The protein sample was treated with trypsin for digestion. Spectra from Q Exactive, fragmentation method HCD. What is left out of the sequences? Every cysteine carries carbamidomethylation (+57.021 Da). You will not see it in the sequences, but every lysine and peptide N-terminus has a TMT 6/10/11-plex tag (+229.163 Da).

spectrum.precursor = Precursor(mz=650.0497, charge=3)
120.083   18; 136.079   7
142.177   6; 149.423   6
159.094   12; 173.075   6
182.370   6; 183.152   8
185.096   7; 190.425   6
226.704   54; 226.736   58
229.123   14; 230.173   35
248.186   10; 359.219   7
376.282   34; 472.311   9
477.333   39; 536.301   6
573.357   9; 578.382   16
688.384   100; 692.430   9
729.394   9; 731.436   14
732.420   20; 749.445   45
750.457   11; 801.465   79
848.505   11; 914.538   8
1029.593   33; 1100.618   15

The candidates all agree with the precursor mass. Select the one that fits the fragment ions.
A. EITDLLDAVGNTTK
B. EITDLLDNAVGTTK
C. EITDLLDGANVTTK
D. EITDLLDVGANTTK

Chosen: A (EITDLLDAVGNTTK). In terms of matched b and y ions, the counts are 14 for A, 10 for B, 10 for C and 11 for D.

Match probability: 0.99
Fragment matches: 229.123 [int(DL)]; 230.173 [intact tag]; 359.219 [b1]; 376.282 [y1]; 472.311 [b2]; 477.333 [y2]; 573.357 [b3]; 578.382 [y3]; 688.384 [b4]; 692.430 [y4]; 731.436 [y5-H2O]; 732.420 [y5-NH3]; 749.445 [y5]; 750.457 [y5 M+1]; 801.465 [b5]; 848.505 [y6]; 914.538 [b6]; 1029.593 [b7]; 1100.618 [b8]